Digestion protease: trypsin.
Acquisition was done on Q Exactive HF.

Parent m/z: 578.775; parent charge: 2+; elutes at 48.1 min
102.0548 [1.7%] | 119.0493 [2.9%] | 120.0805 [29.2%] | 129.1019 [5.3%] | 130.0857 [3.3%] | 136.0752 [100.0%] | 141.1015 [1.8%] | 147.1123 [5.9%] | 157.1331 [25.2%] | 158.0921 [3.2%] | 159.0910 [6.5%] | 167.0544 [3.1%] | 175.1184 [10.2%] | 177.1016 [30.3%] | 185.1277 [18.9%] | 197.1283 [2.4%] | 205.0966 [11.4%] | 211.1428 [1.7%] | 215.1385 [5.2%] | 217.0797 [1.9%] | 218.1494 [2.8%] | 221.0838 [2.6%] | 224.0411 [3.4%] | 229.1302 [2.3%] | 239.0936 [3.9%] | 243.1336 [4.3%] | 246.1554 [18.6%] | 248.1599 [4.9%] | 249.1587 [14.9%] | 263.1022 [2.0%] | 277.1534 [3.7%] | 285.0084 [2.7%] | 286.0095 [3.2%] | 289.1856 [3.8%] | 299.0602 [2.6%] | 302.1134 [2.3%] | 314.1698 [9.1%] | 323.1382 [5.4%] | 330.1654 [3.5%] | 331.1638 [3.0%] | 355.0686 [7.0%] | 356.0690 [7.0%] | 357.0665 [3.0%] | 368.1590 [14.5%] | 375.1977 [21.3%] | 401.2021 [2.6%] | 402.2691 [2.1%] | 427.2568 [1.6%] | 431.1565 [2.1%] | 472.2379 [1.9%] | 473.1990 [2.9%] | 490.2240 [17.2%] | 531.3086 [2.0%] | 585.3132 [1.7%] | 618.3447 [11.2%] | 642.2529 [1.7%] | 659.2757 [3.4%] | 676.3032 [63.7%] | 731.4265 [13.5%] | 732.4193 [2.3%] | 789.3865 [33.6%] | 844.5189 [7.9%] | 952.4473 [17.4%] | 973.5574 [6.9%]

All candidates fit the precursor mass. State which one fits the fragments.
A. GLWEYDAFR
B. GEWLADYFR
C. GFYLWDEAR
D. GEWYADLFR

C fits best. Series b and y, matched ions: 1 for A, 1 for B, 9 for C and 1 for D.

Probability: 99%
Identified fragments:
mz,ion
136.0752,immonium Y
676.3032,y5
789.3865,y6
177.1016,a2
120.0805,immonium F
375.1977,y3
246.1554,y2
952.4473,y7
490.2240,y4
249.1587,int YL-CO
368.1590,b3
205.0966,b2
175.1184,y1
159.0910,immonium W
277.1534,int YL
659.2757,y5-NH3
158.0921,y1-NH3
473.1990,y4-NH3
229.1302,y2-NH3
302.1134,int WD
431.1565,int WDE
102.0548,immonium E
Apparently also in the isolation window: ALEIISELAAK [z=2] - y1 147.1123, b2 185.1277, y2 218.1494, y3 289.1856, b3 314.1698, y4 402.2691, b4 427.2568, y5 531.3086, y6 618.3447, y7 731.4265, y9 973.5574